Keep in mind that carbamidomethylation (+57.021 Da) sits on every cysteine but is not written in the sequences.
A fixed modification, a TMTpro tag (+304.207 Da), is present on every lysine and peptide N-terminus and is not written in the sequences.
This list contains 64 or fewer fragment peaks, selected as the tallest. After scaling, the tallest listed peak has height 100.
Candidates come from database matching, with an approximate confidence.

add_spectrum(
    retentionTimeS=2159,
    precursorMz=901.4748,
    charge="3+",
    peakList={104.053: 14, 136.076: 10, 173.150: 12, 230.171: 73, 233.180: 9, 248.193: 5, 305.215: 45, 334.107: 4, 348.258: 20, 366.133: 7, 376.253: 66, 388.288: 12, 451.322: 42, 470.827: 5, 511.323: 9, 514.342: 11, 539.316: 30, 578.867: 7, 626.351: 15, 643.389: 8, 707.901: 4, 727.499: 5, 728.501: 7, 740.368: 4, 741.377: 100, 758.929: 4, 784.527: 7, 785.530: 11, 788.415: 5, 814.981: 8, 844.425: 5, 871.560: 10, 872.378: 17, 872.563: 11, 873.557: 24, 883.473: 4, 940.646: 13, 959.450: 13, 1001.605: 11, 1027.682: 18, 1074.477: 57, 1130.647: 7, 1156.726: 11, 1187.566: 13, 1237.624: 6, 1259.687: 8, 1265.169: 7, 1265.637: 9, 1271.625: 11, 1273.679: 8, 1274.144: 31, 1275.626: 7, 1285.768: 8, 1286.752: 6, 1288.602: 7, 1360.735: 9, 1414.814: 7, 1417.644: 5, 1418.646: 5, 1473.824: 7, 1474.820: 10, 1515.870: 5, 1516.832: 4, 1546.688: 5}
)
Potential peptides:
- AYSDMSDLTEEESGKK: 99%
Modifications: only the fixed ones
Chemical formula: C97[13C]21H191N21[15N]6O41S
Monoisotopic mass: 2701.3938 Da
Mass error: +3.2 ppm
Bonds covered: 13 of 15
Taxon: Mus musculus
Observed mass: 2701.403 Da
Stretches of unproven order: M5-S6, G14-K15
Peak annotations: {"y1": 451.322, "y3": 940.646, "y3²⁺": 470.827, "y4": 1027.682, "y4²⁺": 514.342, "y5": 1156.726, "y5²⁺": 578.867, "y6": 1285.768, "y6²⁺": 643.389, "y7": 1414.814, "y7²⁺": 707.901, "y8": 1515.870, "y9²⁺": 814.981, "b1": 376.253, "b2": 539.316, "b3": 626.351, "b4": 741.377, "b6": 959.450, "b7": 1074.477, "b8": 1187.566, "b9": 1288.602, "b10": 1417.644, "b11": 1546.688, "a1": 348.258, "a2": 511.323, "int(SDM)": 334.107, "int(YSD)": 366.133, "immonium M": 104.053, "immonium Y": 136.076, "tag ion": 305.215, "b10 13C": 1418.646}

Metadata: The sample was obtained from Mus musculus. Enzymatic digestion was performed using trypsin. The peptides were measured on Orbitrap Fusion Lumos.